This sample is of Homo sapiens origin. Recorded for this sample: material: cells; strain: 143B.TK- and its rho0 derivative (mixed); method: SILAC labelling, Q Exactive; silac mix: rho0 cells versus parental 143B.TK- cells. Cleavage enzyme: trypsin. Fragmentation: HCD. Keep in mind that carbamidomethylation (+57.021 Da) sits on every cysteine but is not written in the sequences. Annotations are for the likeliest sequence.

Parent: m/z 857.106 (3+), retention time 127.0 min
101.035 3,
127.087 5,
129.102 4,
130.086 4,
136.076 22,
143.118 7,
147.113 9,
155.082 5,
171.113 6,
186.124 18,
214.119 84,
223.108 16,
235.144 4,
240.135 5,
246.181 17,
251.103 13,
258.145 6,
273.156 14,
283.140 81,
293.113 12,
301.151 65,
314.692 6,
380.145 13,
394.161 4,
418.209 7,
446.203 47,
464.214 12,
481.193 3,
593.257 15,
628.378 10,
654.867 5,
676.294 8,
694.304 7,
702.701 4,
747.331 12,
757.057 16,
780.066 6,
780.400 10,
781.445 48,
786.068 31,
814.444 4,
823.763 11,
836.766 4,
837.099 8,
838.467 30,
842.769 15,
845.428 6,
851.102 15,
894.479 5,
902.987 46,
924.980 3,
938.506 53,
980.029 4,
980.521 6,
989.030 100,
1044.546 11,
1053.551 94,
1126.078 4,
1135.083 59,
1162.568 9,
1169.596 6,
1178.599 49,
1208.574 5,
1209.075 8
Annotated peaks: 101.035: b1 | 129.102: y1-H2O | 130.086: y1-NH3 | 136.076: immonium Y | 147.113: y1 | 186.124: a2 | 214.119: b2 | 223.108: int. SY-CO | 246.181: y2 | 251.103: int. SY | 273.156: a3 | 283.140: b3-H2O | 293.113: int. YE | 301.151: b3 | 314.692: y5++ | 380.145: int. SYE | 394.161: int. YET | 446.203: b4-H2O | 464.214: b4 | 481.193: int. SYET | 593.257: b5 | 628.378: y5 | 654.867: y12++ | 676.294: b6-H2O | 694.304: b6 | 747.331: b7-H2O | 757.057: y20+++ | 781.445: y14++ | 786.068: y21+++ | 814.444: y7 | 823.763: y22+++ | 838.467: y15++ | 851.102: precursor-H2O+++ | 894.479: y16-NH3++ | 902.987: y16++ | 938.506: y17++ | 980.029: y18-H2O++ | 980.521: y18-NH3++ | 989.030: y18++ | 1044.546: y19-H2O++ | 1053.551: y19++ | 1126.078: y20-H2O++ | 1135.083: y20++ | 1162.568: b21++ | 1169.596: y21-H2O++ | 1178.599: y21++
Best match: [Carbamyl]-GLSYETAENPRPVGQLADRPEVK - very high
PTMs: carbamylation on the N-terminus
Theoretical neutral mass: 2568.2932 Da
Explained intensity: 91%
Backbone bonds with an ion: 14 of 22
Source protein: Reticulon-1 (RTN1, Q16799)
Residues: 365-387
Protein's organism: Homo sapiens
Precursor neutral mass: 2568.296 Da
Order not fixed by the main ion series: P10-R11, P12-L16, A17-D18, R19-E21